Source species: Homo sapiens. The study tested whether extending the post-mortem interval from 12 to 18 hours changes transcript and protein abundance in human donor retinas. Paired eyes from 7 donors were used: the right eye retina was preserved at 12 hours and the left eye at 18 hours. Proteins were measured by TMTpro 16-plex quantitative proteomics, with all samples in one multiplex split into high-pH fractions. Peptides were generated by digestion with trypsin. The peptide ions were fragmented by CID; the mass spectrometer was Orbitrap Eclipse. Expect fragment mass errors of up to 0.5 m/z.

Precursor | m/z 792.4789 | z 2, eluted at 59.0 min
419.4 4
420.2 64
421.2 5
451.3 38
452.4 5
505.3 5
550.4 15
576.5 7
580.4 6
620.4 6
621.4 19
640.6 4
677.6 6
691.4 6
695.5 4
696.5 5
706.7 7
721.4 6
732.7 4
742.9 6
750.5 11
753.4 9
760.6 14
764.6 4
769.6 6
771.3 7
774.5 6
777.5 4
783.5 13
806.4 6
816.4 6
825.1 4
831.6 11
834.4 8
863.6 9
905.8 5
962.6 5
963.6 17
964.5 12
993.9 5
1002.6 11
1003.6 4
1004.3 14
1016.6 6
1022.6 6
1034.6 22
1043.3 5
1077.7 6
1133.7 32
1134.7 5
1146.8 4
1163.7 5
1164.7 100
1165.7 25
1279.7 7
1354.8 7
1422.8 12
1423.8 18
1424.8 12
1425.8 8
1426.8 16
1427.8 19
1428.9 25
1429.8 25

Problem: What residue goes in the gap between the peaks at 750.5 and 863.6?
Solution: The difference is 113.1, which corresponds to leucine or isoleucine (L/I), residue mass 113.1.

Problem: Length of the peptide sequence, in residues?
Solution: Number of residues: 9.

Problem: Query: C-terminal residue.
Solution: Residue: lysine (K).

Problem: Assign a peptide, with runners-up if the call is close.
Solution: [TMTpro]-DSITLLDAK[TMTpro]
ID confidence: 98%

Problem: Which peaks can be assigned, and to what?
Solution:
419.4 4 ?
420.2 64 b1
421.2 5 b1 isotope
451.3 38 y1
452.4 5 y1 isotope
505.3 5 y2-NH3
550.4 15 ?
576.5 7 ?
580.4 6 ?
620.4 6 ?
621.4 19 ?
640.6 4 ?
677.6 6 ?
691.4 6 ?
695.5 4 ?
696.5 5 ?
706.7 7 ?
721.4 6 b4
732.7 4 ?
742.9 6 ?
750.5 11 y4
753.4 9 ?
760.6 14 ?
764.6 4 ?
769.6 6 ?
771.3 7 ?
774.5 6 ?
777.5 4 ?
783.5 13 precursor-H2O++
806.4 6 ?
816.4 6 b5-H2O
825.1 4 ?
831.6 11 ?
834.4 8 b5
863.6 9 y5
905.8 5 ?
962.6 5 ?
963.6 17 ?
964.5 12 ?
993.9 5 ?
1002.6 11 ?
1003.6 4 ?
1004.3 14 ?
1016.6 6 ?
1022.6 6 ?
1034.6 22 a7
1043.3 5 ?
1077.7 6 y7
1133.7 32 b8
1134.7 5 b8 isotope
1146.8 4 y8-H2O
1163.7 5 ?
1164.7 100 y8
1165.7 25 y8 isotope
1279.7 7 ?
1354.8 7 ?
1422.8 12 ?
1423.8 18 ?
1424.8 12 ?
1425.8 8 ?
1426.8 16 ?
1427.8 19 ?
1428.9 25 ?
1429.8 25 ?

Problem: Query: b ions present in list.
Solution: b1, b4, b5 and b8.

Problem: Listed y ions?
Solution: y1, y4, y5, y7 and y8.